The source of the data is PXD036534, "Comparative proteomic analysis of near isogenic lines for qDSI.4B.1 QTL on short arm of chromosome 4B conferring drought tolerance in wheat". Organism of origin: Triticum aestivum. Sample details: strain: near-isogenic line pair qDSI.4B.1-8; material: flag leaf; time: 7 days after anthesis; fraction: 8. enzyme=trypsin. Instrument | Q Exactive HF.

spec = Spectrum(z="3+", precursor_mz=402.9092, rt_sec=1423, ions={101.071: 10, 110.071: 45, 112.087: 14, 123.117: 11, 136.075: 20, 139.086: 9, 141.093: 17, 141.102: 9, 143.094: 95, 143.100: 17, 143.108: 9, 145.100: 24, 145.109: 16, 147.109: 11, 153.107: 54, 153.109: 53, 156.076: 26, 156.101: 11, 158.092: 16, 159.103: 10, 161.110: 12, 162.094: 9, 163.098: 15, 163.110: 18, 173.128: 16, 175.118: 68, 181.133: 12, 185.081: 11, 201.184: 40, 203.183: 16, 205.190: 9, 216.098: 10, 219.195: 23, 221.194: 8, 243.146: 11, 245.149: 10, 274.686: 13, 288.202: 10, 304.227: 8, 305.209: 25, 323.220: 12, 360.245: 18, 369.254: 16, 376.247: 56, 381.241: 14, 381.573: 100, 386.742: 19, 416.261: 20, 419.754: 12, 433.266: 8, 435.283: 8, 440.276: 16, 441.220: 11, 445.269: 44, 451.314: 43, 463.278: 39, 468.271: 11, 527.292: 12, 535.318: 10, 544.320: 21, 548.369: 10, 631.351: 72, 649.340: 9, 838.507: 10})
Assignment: [+304.2054]-ASISQQIR (0.99)
Modifications: an iTRAQ 8-plex tag on the N-terminus
Precursor error: +1.9 ppm
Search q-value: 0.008
Observed mass: 1205.706 Da
Order taken from the database: none
Annotated peaks: 101.071 [Q immonium] | 112.087 [R-NH3 immonium] | 158.092 [y1-NH3] | 175.118 [y1] | 288.202 [y2] | 305.209 [tag ion] | 376.247 [b1] | 416.261 [y3] | 435.283 [a2] | 445.269 [b2-H2O] | 463.278 [b2] | 527.292 [y4-NH3] | 544.320 [y4] | 548.369 [a3] | 631.351 [y5]